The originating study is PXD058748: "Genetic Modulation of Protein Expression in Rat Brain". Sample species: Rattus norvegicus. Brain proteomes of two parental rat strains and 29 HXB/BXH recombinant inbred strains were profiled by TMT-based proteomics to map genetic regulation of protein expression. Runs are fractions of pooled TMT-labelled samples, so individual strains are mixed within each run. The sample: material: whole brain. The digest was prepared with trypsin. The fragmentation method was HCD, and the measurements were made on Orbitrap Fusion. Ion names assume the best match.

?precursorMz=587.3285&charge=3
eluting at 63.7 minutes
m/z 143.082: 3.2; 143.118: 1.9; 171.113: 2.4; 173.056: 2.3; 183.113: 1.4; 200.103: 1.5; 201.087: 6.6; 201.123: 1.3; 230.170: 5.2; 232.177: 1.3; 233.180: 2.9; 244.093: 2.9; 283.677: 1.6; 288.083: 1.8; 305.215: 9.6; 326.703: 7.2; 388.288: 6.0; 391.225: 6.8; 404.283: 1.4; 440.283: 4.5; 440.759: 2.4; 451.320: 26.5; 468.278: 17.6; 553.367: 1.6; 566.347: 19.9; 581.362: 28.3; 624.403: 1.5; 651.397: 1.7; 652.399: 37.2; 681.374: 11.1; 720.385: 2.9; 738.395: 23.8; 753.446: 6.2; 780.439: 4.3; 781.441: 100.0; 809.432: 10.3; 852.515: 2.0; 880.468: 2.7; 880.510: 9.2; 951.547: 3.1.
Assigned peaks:
y1: 451.320
y2: 566.347
y2++: 283.677
y3: 681.374
y4: 738.395
y5: 809.432
y6: 880.468
b1: 468.278
b2: 581.362
b3: 652.399
b4: 781.441
b5: 880.510
b6: 951.547
y4-H2O: 720.385
a1: 440.283
a2: 553.367
a3: 624.403
a4: 753.446
a5: 852.515
int(AA): 143.082
int(VA-CO): 143.118
int(VA): 171.113
int(GD): 173.056
int(AAG): 200.103
int(AE): 201.087
int(AGD): 244.093
int(GDD): 288.083
whole tag: 305.215
Leading candidate: [TMTpro]-YLAEVAAGDDK[TMTpro]
How sure: 99%
Runners-up: none
Mods: a TMTpro tag on the N-terminus and a TMTpro tag on K11
Calculated monoisotopic mass: 1758.9649 Da
Bond coverage: 10 of 10
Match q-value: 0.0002
Organism: Rattus norvegicus
Neutral mass: 1758.964 Da
Order taken from the database: none